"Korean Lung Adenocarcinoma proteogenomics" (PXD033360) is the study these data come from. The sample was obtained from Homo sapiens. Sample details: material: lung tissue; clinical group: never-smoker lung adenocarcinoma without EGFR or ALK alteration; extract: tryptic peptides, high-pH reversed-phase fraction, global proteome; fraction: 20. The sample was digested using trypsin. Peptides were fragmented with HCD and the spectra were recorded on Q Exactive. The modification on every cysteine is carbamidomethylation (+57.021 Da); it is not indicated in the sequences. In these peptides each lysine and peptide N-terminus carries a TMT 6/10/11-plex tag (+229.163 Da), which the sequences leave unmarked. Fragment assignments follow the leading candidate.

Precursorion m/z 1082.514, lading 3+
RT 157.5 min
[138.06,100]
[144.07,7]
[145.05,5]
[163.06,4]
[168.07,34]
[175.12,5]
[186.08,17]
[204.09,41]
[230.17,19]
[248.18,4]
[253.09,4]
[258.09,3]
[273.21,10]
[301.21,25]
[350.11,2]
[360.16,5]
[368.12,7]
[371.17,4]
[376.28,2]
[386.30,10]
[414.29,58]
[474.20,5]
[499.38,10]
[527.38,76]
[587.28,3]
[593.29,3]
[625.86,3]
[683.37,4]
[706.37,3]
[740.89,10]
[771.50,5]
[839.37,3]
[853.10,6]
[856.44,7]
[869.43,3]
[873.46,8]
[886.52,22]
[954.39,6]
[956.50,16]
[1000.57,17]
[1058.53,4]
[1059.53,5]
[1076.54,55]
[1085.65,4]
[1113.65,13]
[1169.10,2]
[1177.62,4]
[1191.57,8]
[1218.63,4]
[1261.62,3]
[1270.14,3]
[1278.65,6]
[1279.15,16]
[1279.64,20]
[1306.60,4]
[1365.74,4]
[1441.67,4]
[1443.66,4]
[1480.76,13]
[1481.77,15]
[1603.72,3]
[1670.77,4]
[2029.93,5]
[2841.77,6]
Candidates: unassigned